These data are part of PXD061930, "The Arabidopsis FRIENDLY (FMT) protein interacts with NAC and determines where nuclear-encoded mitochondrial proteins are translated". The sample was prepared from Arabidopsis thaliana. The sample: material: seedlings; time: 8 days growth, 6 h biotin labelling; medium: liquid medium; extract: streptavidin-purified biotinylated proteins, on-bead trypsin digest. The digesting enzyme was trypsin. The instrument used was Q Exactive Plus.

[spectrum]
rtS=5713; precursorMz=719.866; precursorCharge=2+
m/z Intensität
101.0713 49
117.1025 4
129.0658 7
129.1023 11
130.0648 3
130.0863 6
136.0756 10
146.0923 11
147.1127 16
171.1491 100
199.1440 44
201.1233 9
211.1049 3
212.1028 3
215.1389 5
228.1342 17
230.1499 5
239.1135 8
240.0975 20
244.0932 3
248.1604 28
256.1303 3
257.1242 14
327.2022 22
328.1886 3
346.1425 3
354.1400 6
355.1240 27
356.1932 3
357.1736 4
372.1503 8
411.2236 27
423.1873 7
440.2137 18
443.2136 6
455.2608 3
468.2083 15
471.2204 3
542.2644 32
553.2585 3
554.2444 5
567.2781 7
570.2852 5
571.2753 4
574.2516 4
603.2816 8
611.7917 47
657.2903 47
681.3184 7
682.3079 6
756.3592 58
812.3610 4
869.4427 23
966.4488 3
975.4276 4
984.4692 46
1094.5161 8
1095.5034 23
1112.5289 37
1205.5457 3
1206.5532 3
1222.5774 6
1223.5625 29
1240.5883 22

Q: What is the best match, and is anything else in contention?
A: VVQQDIVDMYTK
Confidence in the match: 0.99
Could also be: none found

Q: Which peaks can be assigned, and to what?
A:
immonium Q 101.07
y1-H2O 129.10
y1-NH3 130.09
immonium Y 136.08
y1 147.11
a2 171.15
b2 199.14
int VQ 228.13
y2-H2O 230.15
int QD 244.09
y2 248.16
int QQ 257.12
b3 327.20
int DIV 328.19
int VDM 346.14
int VQQ 356.19
int QDI 357.17
int QQD 372.15
y3 411.22
int DIVD 443.21
b4 455.26
int VQQD 471.22
y4 542.26
b5-NH3 553.26
b5 570.29
y10-H2O++ 611.79
y5 657.29
y6 756.36
y7 869.44
y8 984.47
y9-H2O 1094.52
y9-NH3 1095.50
y9 1112.53
y10-H2O 1222.58
y10-NH3 1223.56
y10 1240.59